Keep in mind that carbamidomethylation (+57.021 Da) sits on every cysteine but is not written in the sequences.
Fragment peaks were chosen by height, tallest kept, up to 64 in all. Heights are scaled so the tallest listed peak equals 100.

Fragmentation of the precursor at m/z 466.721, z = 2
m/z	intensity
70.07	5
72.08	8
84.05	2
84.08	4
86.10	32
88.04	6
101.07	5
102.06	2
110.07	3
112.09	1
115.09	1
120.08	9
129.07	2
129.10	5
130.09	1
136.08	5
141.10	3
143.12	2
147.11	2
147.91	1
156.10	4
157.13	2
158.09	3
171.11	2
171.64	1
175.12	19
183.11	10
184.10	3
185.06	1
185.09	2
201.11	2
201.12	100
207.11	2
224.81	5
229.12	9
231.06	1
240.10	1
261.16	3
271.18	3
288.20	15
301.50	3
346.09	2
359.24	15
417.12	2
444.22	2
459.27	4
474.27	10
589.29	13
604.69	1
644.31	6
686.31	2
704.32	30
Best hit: DLDDDALR - 99%
Chemical formula: C37H61N11O17 | Calculated mass: 931.4247 Da | Backbone bonds with an ion: 6 of 7 | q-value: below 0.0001 | Order not fixed by the main ion series: D1-L2
Annotation:
70.07	5	none
72.08	8	none
84.05	2	none
84.08	4	none
86.10	32	immonium L/I
88.04	6	a1
101.07	5	none
102.06	2	none
110.07	3	none
112.09	1	immonium R-NH3
115.09	1	none
120.08	9	none
129.07	2	none
129.10	5	none
130.09	1	none
136.08	5	none
141.10	3	none
143.12	2	none
147.11	2	none
147.91	1	none
156.10	4	none
157.13	2	none
158.09	3	y1-NH3
171.11	2	none
171.64	1	none
175.12	19	y1
183.11	10	none
184.10	3	none
185.06	1	none
185.09	2	none
201.11	2	none
201.12	100	a2
207.11	2	none
224.81	5	none
229.12	9	b2
231.06	1	internal DD
240.10	1	none
261.16	3	none
271.18	3	y2-NH3
288.20	15	y2
301.50	3	none
346.09	2	internal DDD
359.24	15	y3
417.12	2	internal DDDA
444.22	2	none
459.27	4	none
474.27	10	y4
589.29	13	y5
604.69	1	none
644.31	6	none
686.31	2	y6-H2O
704.32	30	y6

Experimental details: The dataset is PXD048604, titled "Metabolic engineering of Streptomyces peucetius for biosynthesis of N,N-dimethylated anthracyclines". Derived from Streptomyces peucetius subsp. caesius. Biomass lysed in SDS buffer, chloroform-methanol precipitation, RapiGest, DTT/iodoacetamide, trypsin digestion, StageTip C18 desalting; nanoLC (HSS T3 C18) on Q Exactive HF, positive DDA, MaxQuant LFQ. Proteins were proteolysed with trypsin. Fragment spectra were generated by HCD and measured on Q Exactive HF.